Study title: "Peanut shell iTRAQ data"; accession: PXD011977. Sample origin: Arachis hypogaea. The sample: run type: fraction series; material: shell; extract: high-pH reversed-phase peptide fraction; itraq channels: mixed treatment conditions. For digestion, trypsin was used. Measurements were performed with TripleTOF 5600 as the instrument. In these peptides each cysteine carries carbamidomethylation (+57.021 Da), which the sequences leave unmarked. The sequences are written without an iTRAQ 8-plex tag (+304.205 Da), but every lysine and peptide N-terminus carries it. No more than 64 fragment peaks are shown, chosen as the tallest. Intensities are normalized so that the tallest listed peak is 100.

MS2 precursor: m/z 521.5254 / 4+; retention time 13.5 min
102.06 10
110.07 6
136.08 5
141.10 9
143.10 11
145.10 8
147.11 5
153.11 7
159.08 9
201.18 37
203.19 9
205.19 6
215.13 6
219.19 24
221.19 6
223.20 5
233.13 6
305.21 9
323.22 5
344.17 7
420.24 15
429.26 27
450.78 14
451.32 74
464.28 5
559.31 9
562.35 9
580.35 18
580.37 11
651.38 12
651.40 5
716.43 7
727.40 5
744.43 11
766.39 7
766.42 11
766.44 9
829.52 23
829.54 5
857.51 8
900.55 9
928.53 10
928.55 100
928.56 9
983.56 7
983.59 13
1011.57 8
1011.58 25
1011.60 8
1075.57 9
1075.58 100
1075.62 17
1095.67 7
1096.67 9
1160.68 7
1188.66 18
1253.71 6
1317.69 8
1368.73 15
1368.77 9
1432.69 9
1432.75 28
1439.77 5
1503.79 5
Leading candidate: DRPALAM[Oxidation]IEDAEK (0.99)
Modifications: oxidation on M7; Molecular formula: C75[13C]14H151N23[15N]2O29S; Monoisotopic mass: 2082.1241 Da; Error: -24.7 ppm; Cleavages seen: 10 of 12; Neutral mass: 2082.072 Da
Identified fragments: y1 = 451.32, y2 = 580.35, y3 = 651.40, y4 = 766.42, b1 = 420.24, b4 = 744.43, b5 = 857.51, b5^2 = 429.26, b6 = 928.55, b7 = 1075.58, b8 = 1188.66, b9 = 1317.69, b10 = 1432.75, b11 = 1503.79, y2-H2O = 562.35, b2-NH3 = 559.31, b4-NH3 = 727.40, b7-CH4SO = 1011.58, b9-CH4SO = 1253.71, b10-CH4SO = 1368.73, b11-CH4SO = 1439.77, a4 = 716.43, a5 = 829.52, a6 = 900.55, tag ion = 305.21